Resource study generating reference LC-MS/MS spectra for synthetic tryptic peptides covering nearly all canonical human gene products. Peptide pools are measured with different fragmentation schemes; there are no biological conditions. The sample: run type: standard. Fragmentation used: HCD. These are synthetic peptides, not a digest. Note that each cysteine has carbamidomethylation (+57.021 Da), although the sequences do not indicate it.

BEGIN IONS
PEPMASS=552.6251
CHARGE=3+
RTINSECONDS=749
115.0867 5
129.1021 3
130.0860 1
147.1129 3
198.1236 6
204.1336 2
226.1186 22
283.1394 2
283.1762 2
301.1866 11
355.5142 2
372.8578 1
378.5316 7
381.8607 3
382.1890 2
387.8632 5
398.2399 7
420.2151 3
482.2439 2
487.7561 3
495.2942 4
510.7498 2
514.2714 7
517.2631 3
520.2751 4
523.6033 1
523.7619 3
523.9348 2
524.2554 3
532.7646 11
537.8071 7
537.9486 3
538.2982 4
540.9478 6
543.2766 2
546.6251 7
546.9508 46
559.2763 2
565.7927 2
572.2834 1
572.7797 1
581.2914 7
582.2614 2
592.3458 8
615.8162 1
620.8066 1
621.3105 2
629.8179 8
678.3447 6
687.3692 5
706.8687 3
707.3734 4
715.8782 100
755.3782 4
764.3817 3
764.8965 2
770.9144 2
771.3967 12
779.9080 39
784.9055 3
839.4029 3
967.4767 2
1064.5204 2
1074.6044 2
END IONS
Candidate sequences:
#1 PQGGNQPQRTPPPPGK [firm]
Modified residues: none
Monoisotopic mass: 1654.8540 Da
Matched intensity: 82%
Bond coverage: 11 of 15
Annotation: 129.1021: y1-H2O, 130.0860: y1-NH3, 147.1129: y1, 198.1236: a2, 204.1336: y2, 226.1186: b2, 283.1394: b3, 283.1762: y3-H2O, 301.1866: y3, 398.2399: y4, 482.2439: b9²⁺, 495.2942: y5, 520.2751: y15³⁺, 523.7619: b10-H2O²⁺, 524.2554: b10-NH3²⁺, 532.7646: b10²⁺, 537.8071: y10²⁺, 546.6251: precursor-H2O³⁺, 546.9508: precursor-NH3³⁺, 572.2834: b11-H2O²⁺, 572.7797: b11-NH3²⁺, 581.2914: b11²⁺, 582.2614: b6, 592.3458: y6, 620.8066: b12-H2O²⁺, 621.3105: b12-NH3²⁺, 629.8179: b12²⁺, 678.3447: b13²⁺, 687.3692: y13²⁺, 706.8687: y14-H2O²⁺, 707.3734: y14-H2O²⁺+i, 715.8782: y14²⁺, 755.3782: b15²⁺, 771.3967: y15-NH3²⁺, 779.9080: y15²⁺, 1064.5204: b10, 1074.6044: y10